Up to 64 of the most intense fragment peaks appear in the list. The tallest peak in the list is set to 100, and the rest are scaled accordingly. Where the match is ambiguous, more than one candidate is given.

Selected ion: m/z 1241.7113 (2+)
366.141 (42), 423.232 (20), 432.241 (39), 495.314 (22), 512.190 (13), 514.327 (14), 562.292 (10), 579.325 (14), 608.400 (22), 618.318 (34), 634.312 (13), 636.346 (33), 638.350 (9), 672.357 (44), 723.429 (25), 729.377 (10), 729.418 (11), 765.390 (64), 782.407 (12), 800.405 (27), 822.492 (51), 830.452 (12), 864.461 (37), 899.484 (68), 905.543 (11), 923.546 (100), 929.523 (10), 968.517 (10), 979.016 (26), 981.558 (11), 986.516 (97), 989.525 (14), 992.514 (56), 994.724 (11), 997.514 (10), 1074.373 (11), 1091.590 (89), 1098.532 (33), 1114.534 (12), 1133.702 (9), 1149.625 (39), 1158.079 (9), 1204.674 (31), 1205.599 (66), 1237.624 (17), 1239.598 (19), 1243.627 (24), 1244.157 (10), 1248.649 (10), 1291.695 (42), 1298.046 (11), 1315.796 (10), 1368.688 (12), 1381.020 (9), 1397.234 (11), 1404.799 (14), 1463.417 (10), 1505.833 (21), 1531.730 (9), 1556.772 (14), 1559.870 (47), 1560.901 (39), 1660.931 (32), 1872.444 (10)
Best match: [+26.0157]-ELLLLDVTPLSLGIETLGGVFTR (40%)
Precursor neutral mass: 2481.408 Da
Interpreted peaks:
423.23	y3
579.33	y5
636.35	y6
1149.63	y11
1559.87	y15
1660.93	y16
495.31	b4
608.40	b5
723.43	b6
822.49	b7
923.55	b8
1133.70	b10
562.29	y5-NH3
905.54	b8-H2O
1315.80	b12-H2O

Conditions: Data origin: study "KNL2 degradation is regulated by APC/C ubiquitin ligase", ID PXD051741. Sample origin: Arabidopsis thaliana. Sample details: extract: IgG bead affinity purification, in-gel tryptic digest. For digestion, trypsin was used. The instrument in this experiment was maXis.